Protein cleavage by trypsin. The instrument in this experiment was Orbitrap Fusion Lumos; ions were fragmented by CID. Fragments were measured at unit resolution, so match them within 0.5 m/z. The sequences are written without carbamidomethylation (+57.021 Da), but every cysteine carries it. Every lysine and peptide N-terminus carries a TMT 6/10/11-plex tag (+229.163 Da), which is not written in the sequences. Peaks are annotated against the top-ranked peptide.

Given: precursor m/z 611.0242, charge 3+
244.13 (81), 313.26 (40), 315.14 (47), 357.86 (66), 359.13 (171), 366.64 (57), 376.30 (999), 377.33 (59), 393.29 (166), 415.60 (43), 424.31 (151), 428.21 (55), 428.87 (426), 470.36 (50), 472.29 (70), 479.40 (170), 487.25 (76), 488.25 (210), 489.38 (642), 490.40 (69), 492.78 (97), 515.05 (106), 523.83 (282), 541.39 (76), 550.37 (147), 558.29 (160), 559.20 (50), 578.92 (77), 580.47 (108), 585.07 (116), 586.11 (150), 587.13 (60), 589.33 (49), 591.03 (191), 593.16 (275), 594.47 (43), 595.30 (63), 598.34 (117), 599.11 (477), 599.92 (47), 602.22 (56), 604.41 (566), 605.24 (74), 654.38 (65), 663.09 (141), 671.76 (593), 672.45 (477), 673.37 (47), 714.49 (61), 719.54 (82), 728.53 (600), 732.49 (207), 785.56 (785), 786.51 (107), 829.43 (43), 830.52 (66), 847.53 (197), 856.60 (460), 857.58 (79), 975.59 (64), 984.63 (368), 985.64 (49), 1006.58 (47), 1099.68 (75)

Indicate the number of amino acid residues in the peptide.
The peptide is 12 residues long.

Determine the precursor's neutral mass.
Result 1830.051 Da; calc: (m/z − 1.00728) × 3.

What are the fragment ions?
[(376.30, "y1"), (377.33, "y1 isotope"), (393.29, "b5^2+"), (424.31, "y5^2+"), (428.87, "b6^2+"), (472.29, "b2"), (479.40, "y6-H2O^2+"), (488.25, "y6^2+"), (489.38, "y2"), (490.40, "y2 isotope"), (492.78, "b7^2+"), (515.05, "y7-H2O^2+"), (523.83, "y7^2+"), (550.37, "b8^2+"), (580.47, "y8^2+"), (604.41, "y3"), (605.24, "y3 isotope"), (654.38, "b4-H2O"), (663.09, "b10-H2O^2+"), (671.76, "b10^2+"), (672.45, "b4"), (673.37, "b4 isotope"), (714.49, "y4-H2O"), (719.54, "b11-H2O^2+"), (728.53, "b11^2+"), (732.49, "y4"), (785.56, "b5"), (786.51, "b5 isotope"), (829.43, "y5-H2O"), (830.52, "y5-NH3"), (847.53, "y5"), (856.60, "b6"), (857.58, "b6 isotope"), (975.59, "y6"), (984.63, "b7"), (985.64, "b7 isotope"), (1099.68, "b8")]

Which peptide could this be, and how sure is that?
- LESILAQDQDLK | 99%